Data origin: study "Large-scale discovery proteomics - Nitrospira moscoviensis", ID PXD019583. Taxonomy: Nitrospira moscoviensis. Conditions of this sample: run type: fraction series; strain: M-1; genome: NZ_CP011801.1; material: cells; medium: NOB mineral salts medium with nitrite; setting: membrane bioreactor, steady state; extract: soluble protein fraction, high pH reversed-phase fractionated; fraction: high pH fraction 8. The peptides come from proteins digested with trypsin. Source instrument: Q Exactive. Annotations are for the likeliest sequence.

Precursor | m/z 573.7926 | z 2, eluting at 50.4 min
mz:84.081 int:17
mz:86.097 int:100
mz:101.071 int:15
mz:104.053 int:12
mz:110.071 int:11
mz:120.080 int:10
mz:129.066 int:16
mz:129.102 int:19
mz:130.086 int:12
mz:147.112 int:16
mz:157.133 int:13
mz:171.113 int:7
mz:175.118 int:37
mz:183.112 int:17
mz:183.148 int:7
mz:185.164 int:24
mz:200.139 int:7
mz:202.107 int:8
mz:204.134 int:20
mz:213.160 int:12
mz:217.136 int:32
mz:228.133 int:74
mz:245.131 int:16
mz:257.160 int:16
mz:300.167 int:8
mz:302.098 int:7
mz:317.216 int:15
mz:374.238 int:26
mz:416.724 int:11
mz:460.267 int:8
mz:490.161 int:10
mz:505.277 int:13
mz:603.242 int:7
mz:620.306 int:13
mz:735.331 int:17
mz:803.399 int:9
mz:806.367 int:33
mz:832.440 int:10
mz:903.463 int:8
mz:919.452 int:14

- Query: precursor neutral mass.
  (m/z − 1.00728) × 2 = 1145.571 Da.

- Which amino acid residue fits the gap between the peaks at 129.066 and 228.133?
  The difference is 99.067, which corresponds to valine (V), residue mass 99.068.

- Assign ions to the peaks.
  y1 = 147.112; y2 = 204.134; y3 = 317.216; y4 = 374.238; y5 = 505.277; y6 = 620.306; y7 = 735.331; y8 = 806.367; y9 = 919.452; b2 = 129.066; b3 = 228.133; y1-H2O = 129.102; y1-NH3 = 130.086; a2 = 101.071; a3 = 200.139; AV internal = 171.113; VL-CO internal = 185.164; VL internal = 213.160; ADD internal = 302.098; K-NH3 immonium = 84.081; L/I immonium = 86.097; M immonium = 104.053

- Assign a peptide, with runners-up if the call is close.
  GAVLADDMGLGK
Conf.: near certain

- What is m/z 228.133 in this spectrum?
  It is b3 at m/z 228.133: the first 3 residues (GAV), charge 1+.